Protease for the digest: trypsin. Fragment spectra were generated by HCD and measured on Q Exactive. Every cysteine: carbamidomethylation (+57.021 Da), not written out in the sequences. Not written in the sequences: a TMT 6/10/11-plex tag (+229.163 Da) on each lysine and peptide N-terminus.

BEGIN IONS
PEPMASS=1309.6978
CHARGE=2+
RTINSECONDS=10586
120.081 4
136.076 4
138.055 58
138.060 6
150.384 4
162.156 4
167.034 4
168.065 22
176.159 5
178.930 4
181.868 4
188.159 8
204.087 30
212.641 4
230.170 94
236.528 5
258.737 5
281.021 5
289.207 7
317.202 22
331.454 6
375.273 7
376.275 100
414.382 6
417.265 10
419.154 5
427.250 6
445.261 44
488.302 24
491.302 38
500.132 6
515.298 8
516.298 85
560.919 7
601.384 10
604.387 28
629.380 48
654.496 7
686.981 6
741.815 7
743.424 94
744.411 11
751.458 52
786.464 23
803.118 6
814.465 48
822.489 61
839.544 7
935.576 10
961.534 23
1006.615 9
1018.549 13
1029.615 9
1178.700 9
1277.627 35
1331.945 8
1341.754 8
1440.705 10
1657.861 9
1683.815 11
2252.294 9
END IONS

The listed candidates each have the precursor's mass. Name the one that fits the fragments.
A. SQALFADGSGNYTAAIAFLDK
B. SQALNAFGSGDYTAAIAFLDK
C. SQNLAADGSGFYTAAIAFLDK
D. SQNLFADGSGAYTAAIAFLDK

Pick B, SQALNAFGSGDYTAAIAFLDK.

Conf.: 0.99
Peaks accounted for: 120.081 is imm F; 136.076 is imm Y; 230.170 is tag ion; 289.207 is a1; 317.202 is b1; 376.275 is y1; 417.265 is a2; 427.250 is b2-H2O; 445.261 is b2; 488.302 is a3; 491.302 is y2; 516.298 is b3; 601.384 is a4; 604.387 is y3; 629.380 is b4; 743.424 is b5; 751.458 is y4; 786.464 is a6; 814.465 is b6; 822.489 is y5; 935.576 is y6; 961.534 is b7; 1006.615 is y7; 1018.549 is b8; 1178.700 is y9; 1277.627 is b11; 1341.754 is y10; 1440.705 is b12; 1657.861 is y14; 1683.815 is b15